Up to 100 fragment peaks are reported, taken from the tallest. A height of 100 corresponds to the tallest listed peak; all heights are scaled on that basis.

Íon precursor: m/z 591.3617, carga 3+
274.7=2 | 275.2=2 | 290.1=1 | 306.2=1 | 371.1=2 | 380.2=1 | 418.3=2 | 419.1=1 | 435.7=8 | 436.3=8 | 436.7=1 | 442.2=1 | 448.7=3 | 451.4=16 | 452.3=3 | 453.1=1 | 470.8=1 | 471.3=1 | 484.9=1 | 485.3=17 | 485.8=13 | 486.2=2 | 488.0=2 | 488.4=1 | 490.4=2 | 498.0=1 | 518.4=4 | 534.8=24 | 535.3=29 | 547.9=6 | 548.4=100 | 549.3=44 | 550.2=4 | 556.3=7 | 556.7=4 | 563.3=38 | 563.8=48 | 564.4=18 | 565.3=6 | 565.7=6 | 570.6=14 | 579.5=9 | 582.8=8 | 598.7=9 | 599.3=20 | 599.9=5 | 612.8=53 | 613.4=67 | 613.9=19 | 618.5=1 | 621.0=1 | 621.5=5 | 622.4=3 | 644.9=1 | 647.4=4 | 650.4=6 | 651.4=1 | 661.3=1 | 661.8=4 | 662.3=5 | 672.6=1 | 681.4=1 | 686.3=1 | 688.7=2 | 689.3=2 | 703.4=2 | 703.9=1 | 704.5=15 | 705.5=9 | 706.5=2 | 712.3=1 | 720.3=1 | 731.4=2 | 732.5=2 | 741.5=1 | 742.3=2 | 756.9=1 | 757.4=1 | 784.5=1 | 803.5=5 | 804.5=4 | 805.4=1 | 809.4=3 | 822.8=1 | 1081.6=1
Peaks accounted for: {"451.4": "y1 +K(tmtpro)", "548.4": "y2 +P", "647.4": "y3 +V", "704.5": "y4 +G", "803.5": "y5 +V", "485.3": "b5^2", "534.8": "b6^2 +V", "563.8": "b7^2 +G", "612.8": "b8^2 +V", "452.3": "y1 M+1", "549.3": "y2 M+1", "705.5": "y4 M+1"}
First choice: (tmtpro)-IWHEVVGVPK(tmtpro)
Confidence: 99%
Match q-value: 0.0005
From protein: Alanine--tRNA ligase (alaS, A0A291Q3J4)
Location: 138-147
Organism: Streptomyces formicae
Measured neutral mass: 1771.063 Da
Residues the ladder does not order: I1-V5

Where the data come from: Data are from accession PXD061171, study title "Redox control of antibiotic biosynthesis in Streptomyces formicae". The sample analysed here came from Streptomyces formicae. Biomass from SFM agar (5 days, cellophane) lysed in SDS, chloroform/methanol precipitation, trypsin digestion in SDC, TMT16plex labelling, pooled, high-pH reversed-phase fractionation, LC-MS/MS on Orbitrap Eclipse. The sample: material: whole-cell biomass; medium: SFM agar; time: 5 days growth. The protein sample was treated with trypsin for digestion. Spectra were acquired by CID fragmentation; the instrument was Orbitrap Eclipse. Expect fragment mass errors of up to 0.5 m/z.